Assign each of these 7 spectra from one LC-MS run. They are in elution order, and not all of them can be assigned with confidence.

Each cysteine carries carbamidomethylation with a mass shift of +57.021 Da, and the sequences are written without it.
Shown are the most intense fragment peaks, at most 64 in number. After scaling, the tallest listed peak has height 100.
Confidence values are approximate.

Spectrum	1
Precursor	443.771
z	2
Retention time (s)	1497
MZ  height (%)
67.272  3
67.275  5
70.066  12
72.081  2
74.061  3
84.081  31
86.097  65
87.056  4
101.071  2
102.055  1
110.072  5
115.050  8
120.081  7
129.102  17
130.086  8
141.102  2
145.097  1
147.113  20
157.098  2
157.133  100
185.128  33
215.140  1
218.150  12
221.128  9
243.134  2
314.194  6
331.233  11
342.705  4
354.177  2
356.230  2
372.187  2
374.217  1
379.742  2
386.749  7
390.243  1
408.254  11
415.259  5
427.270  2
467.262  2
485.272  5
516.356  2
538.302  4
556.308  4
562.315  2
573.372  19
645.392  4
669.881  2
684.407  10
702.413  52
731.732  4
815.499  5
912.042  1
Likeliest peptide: ALEK[+114.0429]LAK (highly likely, 95%)
Chemical formula: C39H71N11O12
Assignments: 84.081 [imm(K-NH3)]; 86.097 [imm(L/I)]; 102.055 [imm(E)]; 129.102 [y1-H2O]; 130.086 [y1-NH3]; 147.113 [y1]; 157.133 [a2]; 185.128 [b2]; 215.140 [int(LE-CO)]; 218.150 [y2]; 243.134 [int(LE)]; 331.233 [y3]; 342.705 [y5-H2O^2]; 354.177 [int(EK[+114.0429]-H2O)]; 356.230 [int(K[+114.0429]L)]; 372.187 [int(EK[+114.0429])]; 408.254 [y6^2]; 467.262 [int(LEK[+114.0429]-H2O)]; 485.272 [int(LEK[+114.0429])]; 538.302 [b4-H2O]; 556.308 [b4]; 573.372 [y4]; 684.407 [y5-H2O]; 702.413 [y5]; 815.499 [y6]

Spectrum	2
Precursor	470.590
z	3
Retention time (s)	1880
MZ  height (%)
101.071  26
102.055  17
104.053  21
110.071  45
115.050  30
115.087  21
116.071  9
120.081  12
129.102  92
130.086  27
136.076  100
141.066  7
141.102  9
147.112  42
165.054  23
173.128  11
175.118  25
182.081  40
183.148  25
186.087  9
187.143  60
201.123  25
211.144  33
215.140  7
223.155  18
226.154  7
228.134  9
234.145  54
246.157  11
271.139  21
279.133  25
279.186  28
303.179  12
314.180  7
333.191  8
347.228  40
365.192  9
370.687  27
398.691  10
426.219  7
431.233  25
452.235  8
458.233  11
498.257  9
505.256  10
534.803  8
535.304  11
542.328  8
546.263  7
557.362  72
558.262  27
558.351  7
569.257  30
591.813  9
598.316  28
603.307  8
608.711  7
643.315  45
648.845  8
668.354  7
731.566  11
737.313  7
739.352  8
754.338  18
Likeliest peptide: INHK[+114.0429]MDPIISK (highly likely, 85%)
Chemical formula: C61H104N18O18S
Assignments: 104.053 [imm(M)]; 110.071 [imm(H)]; 129.102 [y1-H2O]; 130.086 [y1-NH3]; 147.112 [y1]; 228.134 [b2]; 234.145 [y2]; 279.186 [y5^2]; 347.228 [y3]; 365.192 [b3]; 557.362 [y5]; 591.813 [y9^2]; 648.845 [y10^2]

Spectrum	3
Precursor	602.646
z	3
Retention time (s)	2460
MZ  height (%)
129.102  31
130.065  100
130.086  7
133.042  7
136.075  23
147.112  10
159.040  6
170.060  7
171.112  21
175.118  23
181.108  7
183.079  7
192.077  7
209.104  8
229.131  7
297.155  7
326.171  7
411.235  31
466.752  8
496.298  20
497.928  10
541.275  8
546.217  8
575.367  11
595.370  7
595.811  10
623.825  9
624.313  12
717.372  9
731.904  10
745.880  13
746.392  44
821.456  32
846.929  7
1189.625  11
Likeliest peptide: no confident match

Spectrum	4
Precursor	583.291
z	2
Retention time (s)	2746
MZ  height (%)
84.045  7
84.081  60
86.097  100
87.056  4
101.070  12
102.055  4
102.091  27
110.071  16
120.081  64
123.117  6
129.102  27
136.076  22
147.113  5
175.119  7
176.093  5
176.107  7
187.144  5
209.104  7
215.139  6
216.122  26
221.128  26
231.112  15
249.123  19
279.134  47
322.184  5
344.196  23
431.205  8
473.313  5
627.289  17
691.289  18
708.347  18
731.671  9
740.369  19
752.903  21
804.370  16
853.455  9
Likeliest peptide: FTIIMEHM[+15.9949]K (highly likely, 85%)
Chemical formula: C52H84N12O14S2
Assignments: 84.045 [imm(E-H2O)]; 84.081 [imm(K-NH3)]; 86.097 [imm(L/I)]; 102.055 [imm(E)]; 110.071 [imm(H)]; 120.081 [imm(F)]; 129.102 [y1-H2O]; 147.113 [y1]; 187.144 [int(TI-CO)]; 215.139 [int(TI)]; 221.128 [a2]; 231.112 [b2-H2O]; 249.123 [b2]; 344.196 [b3-H2O]; 431.205 [y3]; 627.289 [y5-CH4SO]; 691.289 [y5]; 804.370 [y6]; 853.455 [y7-CH4SO]

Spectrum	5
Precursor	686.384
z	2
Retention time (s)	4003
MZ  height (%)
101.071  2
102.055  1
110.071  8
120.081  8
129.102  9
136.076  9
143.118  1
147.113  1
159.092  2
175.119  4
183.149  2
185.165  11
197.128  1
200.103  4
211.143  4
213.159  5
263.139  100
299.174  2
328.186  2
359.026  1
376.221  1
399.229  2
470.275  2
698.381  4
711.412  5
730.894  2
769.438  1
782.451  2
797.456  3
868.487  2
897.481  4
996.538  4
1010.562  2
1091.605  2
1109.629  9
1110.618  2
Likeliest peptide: not identified

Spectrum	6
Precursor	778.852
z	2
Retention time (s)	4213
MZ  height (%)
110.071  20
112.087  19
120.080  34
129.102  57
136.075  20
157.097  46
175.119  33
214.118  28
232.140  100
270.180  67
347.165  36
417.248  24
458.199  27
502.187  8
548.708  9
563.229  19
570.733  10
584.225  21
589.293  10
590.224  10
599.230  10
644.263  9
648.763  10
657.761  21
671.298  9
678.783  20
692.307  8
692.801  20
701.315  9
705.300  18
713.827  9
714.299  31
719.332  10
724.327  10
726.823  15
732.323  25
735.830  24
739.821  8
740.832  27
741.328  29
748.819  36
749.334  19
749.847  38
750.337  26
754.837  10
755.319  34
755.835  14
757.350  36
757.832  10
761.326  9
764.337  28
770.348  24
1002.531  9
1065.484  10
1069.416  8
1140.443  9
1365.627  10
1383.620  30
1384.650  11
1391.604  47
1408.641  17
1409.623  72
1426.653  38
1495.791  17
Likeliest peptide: no peptide assigned

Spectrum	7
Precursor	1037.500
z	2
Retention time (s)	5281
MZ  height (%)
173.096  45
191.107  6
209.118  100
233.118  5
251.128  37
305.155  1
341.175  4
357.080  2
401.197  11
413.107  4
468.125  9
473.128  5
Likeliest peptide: unassigned

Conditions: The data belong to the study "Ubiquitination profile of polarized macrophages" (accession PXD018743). This one is from Mus musculus. Conditions of this sample: material: macrophages; treatment: lipopolysaccharide; extract: K-ε-GG ubiquitin remnant peptide enrichment. The digest was prepared with trypsin. The fragmentation method was HCD, and the measurements were made on Q Exactive.